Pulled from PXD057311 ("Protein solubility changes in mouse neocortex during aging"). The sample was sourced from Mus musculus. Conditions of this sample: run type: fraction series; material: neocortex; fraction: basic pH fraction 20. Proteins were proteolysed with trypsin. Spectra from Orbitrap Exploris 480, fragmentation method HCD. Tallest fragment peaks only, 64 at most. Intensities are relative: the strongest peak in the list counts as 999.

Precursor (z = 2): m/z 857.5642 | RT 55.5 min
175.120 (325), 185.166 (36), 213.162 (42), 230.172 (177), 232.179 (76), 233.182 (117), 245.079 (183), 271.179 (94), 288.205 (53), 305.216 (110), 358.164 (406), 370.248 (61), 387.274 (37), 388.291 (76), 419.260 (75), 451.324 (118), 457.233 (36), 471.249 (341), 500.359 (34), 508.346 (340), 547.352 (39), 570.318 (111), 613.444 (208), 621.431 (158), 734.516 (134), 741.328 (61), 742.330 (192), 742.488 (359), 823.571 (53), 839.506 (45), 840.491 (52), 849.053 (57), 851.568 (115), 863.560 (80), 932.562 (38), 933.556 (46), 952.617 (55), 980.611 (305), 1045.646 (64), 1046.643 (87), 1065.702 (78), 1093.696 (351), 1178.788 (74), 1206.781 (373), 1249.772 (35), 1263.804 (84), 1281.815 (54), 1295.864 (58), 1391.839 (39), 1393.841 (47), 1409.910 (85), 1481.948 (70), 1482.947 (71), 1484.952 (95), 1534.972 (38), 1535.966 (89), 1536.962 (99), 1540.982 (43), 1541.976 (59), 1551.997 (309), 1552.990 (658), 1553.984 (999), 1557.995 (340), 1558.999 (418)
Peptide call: [TMTpro]-NK[TMTpro]ELIGK[TMTpro]
Probability correct: 90%
Runners-up: [TMTpro]-NK[TMTpro]EIIGK[TMTpro] (10%)
PTMs: a TMTpro tag on the N-terminus, a TMTpro tag on K2 and a TMTpro tag on K7 | Formula: C59[13C]21H139N13[15N]6O20 | Mass error: +9.8 ppm | Share of listed intensity explained: 28% | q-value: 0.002 | Precursor neutral mass: 1713.114 Da | Residues whose order the peaks leave open: none
Ions assigned, taking the likeliest candidate: 305.22 (intact tag) | 419.26 (b1+) | 451.32 (y1+) | 508.35 (y2+) | 547.35 (b4++) | 621.43 (y3+) | 734.52 (y4+) | 823.57 (a2+) | 849.05 (precursor-NH3++) | 851.57 (b2+) | 863.56 (y5+) | 952.62 (a3+) | 980.61 (b3+) | 1065.70 (a4+) | 1093.70 (b4+) | 1178.79 (a5+) | 1206.78 (b5+) | 1263.80 (b6+) | 1295.86 (y6+)